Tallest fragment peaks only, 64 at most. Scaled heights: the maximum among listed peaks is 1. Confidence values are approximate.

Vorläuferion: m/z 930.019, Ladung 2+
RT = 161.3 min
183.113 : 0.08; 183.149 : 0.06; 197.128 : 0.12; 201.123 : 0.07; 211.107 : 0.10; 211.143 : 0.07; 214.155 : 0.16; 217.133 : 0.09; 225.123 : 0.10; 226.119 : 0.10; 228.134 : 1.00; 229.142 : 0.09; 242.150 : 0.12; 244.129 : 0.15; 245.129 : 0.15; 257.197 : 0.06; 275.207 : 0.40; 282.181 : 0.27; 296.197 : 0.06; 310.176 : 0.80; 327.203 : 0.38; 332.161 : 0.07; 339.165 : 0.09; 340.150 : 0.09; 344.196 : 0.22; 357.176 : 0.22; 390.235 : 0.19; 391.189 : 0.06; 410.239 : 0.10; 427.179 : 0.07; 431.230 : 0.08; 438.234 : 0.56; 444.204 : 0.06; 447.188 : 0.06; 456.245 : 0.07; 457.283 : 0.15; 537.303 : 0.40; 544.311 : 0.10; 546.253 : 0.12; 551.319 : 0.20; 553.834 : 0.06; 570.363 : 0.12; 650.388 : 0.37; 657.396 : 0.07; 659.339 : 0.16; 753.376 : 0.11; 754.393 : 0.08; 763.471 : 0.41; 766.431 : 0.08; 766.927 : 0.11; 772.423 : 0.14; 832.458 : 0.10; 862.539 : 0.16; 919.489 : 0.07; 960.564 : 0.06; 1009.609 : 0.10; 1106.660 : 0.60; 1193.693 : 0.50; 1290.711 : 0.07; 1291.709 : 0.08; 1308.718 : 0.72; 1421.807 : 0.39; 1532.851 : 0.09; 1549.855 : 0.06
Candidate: [Gln->pyro-Glu]-QVVQLDSPFVLLFDKK - firm
PTMs: cyclisation to pyroglutamate on the N-terminus
Elemental formula: C89H139N19O24
Calculated monoisotopic mass: 1858.0240 Da
Explained intensity: 83%
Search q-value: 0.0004
Taxon: Cupriavidus metallidurans
Observed mass: 1858.023 Da
Order not fixed by the main ion series: Q1-V2
Ions assigned: {"183.11": "a2", "211.11": "b2", "214.16": "int. QL-CO", "217.13": "int. PF-CO", "228.13": "int. VQ", "242.15": "int. QL", "244.13": "int. DK", "245.13": "int. PF", "257.20": "y2-H2O", "275.21": "y2", "282.18": "a3", "310.18": "b3", "327.20": "int. VVQ", "332.16": "int. SPF", "344.20": "int. PFV", "357.18": "int. QLD", "390.24": "y3", "410.24": "a4", "431.23": "int. SPFV", "438.23": "b4", "447.19": "int. DSPF", "456.25": "int. VQLD", "457.28": "int. PFVL", "537.30": "y4", "551.32": "b5", "553.83": "y9++", "570.36": "int. PFVLL", "650.39": "y5", "753.38": "b7", "763.47": "y6", "766.43": "y13-H2O++", "766.93": "y13-NH3++", "862.54": "y7", "1009.61": "y8", "1106.66": "y9", "1193.69": "y10", "1290.71": "y11-H2O", "1291.71": "y11-H2O M+1", "1308.72": "y11", "1421.81": "y12", "1549.86": "y13"}

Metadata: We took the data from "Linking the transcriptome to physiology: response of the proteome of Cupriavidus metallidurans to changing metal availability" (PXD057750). Sample organism: Cupriavidus metallidurans CH34. Proteins were cut into peptides with trypsin. Mass spectrometer: Orbitrap Exploris 480. Fragmentation method: HCD.